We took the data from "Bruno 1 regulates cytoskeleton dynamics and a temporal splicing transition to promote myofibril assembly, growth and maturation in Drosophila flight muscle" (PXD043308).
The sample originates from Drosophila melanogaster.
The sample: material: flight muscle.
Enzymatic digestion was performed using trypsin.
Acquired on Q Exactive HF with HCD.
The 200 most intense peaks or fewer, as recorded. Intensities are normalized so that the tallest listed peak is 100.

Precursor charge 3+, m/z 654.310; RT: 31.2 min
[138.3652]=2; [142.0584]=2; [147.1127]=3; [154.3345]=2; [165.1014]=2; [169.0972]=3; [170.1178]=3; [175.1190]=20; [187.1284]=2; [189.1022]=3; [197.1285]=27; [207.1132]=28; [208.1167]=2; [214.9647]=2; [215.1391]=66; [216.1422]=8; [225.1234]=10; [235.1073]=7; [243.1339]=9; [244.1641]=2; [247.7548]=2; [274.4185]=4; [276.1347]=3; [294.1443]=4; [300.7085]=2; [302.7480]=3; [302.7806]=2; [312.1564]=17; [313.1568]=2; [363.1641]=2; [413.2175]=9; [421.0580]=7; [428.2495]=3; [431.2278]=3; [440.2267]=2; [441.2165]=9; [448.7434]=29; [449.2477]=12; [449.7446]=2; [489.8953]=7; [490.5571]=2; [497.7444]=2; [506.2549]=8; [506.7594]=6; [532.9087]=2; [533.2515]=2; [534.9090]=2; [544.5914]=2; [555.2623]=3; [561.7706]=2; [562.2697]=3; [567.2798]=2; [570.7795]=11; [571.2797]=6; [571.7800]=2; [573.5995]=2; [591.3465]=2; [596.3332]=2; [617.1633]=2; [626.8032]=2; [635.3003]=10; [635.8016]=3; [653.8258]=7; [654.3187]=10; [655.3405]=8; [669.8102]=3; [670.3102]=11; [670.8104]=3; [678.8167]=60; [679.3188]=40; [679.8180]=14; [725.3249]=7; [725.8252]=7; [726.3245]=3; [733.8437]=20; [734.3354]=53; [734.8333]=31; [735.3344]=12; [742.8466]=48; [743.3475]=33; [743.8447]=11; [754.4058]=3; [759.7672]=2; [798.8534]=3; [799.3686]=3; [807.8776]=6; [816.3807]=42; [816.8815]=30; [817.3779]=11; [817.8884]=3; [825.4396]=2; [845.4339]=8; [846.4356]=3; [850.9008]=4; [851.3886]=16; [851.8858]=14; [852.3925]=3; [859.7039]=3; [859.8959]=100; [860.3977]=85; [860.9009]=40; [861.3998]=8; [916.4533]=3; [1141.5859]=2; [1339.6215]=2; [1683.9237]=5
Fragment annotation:
175.1190	y1 +R
441.2165	y3 +HE
555.2623	y4 +N
448.7434	y6 2+ +RK(cam)
506.2549	y7 2+ +D
570.7795	y8 2+ +E
635.3003	y9 2+ +E
678.8167	y10 2+ +S
742.8466	y11 2+ +Q
816.3807	y12 2+ +F
544.5914	y12 3+
859.8959	y13 2+ +S
573.5995	y13 3+
243.1339	b2 +EL
440.2267	y6-NH3 2+
497.7444	y7-NH3 2+
561.7706	y8-H2O 2+
562.2697	y8-NH3 2+
669.8102	y10-H2O 2+
733.8437	y11-H2O 2+
734.3354	y11-NH3 2+
851.3886	y13-NH3 2+
225.1234	b2-H2O
312.1564	b3-H2O
215.1391	a2
207.1132	internal-SF-CO
235.1073	internal-SF
276.1347	internal-FQ
363.1641	internal-SFQ
208.1167	internal-SF-CO isotope
216.1422	a2 isotope
313.1568	b3-H2O isotope
449.2477	y6 2+ isotope
506.7594	y7 2+ isotope
571.2797	y8 2+ isotope
571.7800	y8 2+ 2nd isotope
635.8016	y9 2+ isotope
679.3188	y10 2+ isotope
679.8180	y10 2+ 2nd isotope
734.8333	y11-NH3 2+ isotope
735.3344	y11-NH3 2+ 2nd isotope
743.3475	y11 2+ isotope
743.8447	y11 2+ 2nd isotope
816.8815	y12 2+ isotope
817.3779	y12 2+ 2nd isotope
851.8858	y13-NH3 2+ isotope
852.3925	y13-NH3 2+ 2nd isotope
860.3977	y13 2+ isotope
860.9009	y13 2+ 2nd isotope
861.3998	y13 2+ 3rd isotope
Possible sequences:
1. ELSFQSEEDRK(cam)NHER (likely, 75%)